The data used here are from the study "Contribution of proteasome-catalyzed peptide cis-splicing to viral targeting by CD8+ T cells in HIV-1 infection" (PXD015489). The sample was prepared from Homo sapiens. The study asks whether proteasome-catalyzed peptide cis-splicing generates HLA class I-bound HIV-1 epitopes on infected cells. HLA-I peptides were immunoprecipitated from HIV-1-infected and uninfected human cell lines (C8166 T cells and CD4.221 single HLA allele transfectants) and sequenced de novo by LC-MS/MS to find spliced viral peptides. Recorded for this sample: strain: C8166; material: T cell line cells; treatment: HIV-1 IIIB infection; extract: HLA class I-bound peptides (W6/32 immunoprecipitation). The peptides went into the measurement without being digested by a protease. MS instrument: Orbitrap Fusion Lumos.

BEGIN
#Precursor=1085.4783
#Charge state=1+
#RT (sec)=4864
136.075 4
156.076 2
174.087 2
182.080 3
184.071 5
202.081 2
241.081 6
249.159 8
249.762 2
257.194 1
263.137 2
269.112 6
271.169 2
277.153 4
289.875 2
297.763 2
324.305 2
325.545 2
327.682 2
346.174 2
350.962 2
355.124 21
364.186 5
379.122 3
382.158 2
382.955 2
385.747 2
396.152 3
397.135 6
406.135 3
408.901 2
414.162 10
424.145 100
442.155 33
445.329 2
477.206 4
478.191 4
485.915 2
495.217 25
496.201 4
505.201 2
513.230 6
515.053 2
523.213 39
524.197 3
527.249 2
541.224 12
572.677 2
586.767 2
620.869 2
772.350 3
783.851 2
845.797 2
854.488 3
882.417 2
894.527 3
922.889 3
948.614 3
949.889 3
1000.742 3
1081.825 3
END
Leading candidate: [Gln->pyro-Glu]-QENSVYLSY [confident, 99%]
Elemental formula: C49H68N10O18
Mass error: -0.3 ppm
Matched intensity: 69%
Bond coverage: 6 of 8
Protein: Intraflagellar transport protein 74 homolog (IFT74, Q96LB3)
Species: Homo sapiens
Neutral mass: 1084.471 Da
Order not shown by the fragments: Q1-E2, Y6-L7
What each peak is:
imm. Y 136.075
internal NS-CO 174.087
y1 182.080
internal NS-H2O 184.071
internal NS 202.081
b2 241.081
internal YL-CO 249.159
internal VY 263.137
y2 269.112
internal YL 277.153
b3 355.124
y3-H2O 364.186
a4 414.162
b4-H2O 424.145
b4 442.155
a5 513.230
b5-H2O 523.213
b5-NH3 524.197
y4-H2O 527.249
b5 541.224